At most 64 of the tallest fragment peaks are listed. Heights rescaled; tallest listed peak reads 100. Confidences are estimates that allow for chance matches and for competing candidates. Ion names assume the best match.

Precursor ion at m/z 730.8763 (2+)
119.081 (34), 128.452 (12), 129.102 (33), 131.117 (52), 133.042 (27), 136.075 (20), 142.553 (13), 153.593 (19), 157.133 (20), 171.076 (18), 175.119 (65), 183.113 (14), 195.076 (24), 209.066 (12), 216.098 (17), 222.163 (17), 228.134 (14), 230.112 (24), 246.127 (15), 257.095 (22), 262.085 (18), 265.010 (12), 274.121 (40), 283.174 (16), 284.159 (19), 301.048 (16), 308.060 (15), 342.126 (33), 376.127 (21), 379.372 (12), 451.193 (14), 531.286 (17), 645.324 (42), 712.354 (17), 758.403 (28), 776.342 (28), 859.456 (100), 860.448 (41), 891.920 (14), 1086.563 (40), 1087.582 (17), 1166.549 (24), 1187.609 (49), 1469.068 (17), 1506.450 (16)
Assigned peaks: 175.119 -> y1+, 531.286 -> y4+, 645.324 -> y5+, 758.403 -> y6+, 859.456 -> y7+, 1086.563 -> y9+, 1187.609 -> y10+, 274.121 -> b2+, 246.127 -> a2+, 376.127 -> int(C(cam)TN), 133.042 -> immonium C(cam)
Putative IDs:
1) IC(cam)TNITINQVER 0.99
Mods: carbamidomethylation on C2 | Monoisotopic mass: 1459.7453 Da | Precursor error: -5.0 ppm | Intensity explained: 39% | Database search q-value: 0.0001 | Protein's organism: Nitrospira moscoviensis | Neutral mass: 1459.738 Da

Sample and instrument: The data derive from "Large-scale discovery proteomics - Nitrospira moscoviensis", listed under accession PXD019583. The sample was obtained from Nitrospira moscoviensis. Deep discovery proteomics of the nitrite-oxidizing bacterium Nitrospira moscoviensis grown on nitrite in a membrane bioreactor, to confirm expression of a genome-scale metabolic model. A soluble/whole-cell protein digest was split into 8 high pH reversed-phase fractions, and a membrane protein fraction was digested with five protease schemes; each was injected in duplicate. Conditions of this sample: run type: fraction series; strain: M-1; genome: NZ_CP011801.1; material: cells; medium: NOB mineral salts medium with nitrite; setting: membrane bioreactor, steady state; extract: soluble protein fraction, high pH reversed-phase fractionated; fraction: high pH fraction 4. Proteins were subjected to digestion with trypsin. The instrument was Q Exactive.